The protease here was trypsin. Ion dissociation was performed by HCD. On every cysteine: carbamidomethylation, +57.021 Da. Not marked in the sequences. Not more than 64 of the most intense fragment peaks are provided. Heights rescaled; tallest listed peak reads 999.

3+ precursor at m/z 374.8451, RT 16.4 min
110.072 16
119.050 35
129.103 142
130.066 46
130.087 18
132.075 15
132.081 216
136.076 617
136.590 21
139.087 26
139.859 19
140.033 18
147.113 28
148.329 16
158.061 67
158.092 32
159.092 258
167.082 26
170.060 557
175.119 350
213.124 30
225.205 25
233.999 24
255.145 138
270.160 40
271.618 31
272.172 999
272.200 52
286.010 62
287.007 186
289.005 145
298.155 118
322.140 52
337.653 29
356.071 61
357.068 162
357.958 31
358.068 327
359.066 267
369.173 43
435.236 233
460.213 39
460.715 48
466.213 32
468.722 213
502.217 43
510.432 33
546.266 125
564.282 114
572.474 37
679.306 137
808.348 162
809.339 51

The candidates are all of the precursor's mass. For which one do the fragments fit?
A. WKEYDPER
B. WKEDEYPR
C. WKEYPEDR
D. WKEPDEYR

WKEDEYPR (B). b and y ions with a match: 5 for A, 9 for B, 5 for C and 5 for D.

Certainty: 0.99
Identified fragments:
m/z 272.172: y2
m/z 136.076: immonium Y
m/z 175.119: y1
m/z 159.092: immonium W
m/z 435.236: y3
m/z 468.722: y7^2
m/z 808.348: y6
m/z 255.145: y2-NH3
m/z 679.306: y5
m/z 546.266: y4-H2O
m/z 298.155: b2-NH3
m/z 564.282: y4
m/z 369.173: precursor-NH3^3
m/z 502.217: int(KEDE)
m/z 460.213: y7-NH3^2
m/z 158.092: b2^2
m/z 271.618: b4-NH3^2
m/z 136.590: y2^2